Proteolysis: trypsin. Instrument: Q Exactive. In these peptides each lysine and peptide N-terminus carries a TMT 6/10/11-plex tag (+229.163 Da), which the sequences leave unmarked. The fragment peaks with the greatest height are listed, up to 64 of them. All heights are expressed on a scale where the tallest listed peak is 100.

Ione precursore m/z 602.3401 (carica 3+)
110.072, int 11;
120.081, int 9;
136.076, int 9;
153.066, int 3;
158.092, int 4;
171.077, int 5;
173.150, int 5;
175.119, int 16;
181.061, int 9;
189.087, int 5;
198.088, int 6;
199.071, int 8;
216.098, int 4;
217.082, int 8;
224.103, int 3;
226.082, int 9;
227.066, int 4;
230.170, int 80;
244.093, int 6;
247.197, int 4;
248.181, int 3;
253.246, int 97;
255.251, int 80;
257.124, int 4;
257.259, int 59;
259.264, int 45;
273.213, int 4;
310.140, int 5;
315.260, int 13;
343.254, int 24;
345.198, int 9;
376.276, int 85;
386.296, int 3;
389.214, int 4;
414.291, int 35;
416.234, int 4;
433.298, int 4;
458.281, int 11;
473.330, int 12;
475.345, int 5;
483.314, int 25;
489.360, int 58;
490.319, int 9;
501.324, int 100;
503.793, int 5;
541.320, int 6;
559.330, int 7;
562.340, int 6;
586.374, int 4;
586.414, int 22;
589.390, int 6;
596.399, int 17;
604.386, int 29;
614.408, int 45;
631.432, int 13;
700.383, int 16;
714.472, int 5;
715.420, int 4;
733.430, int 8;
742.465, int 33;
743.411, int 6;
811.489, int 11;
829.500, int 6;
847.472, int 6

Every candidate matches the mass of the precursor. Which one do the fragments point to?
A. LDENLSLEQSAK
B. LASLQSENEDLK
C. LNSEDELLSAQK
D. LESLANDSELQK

B, i.e. LASLQSENEDLK.

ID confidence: 0.99
Ion assignments: 189.087 int(SE-CO); 198.088 int(QS-H2O); 199.071 int(SE-H2O); 216.098 int(QS); 217.082 int(SE); 226.082 int(EN-H2O); 230.170 intact tag; 244.093 int(EN); 315.260 a1; 343.254 b1; 376.276 y1; 386.296 a2; 414.291 b2; 473.330 a3; 483.314 b3-H2O; 489.360 y2; 501.324 b3; 586.374 y3-H2O; 586.414 a4; 596.399 b4-H2O; 604.386 y3; 614.408 b4; 714.472 a5; 715.420 y4-H2O; 733.430 y4; 742.465 b5; 811.489 b6-H2O; 829.500 b6; 847.472 y5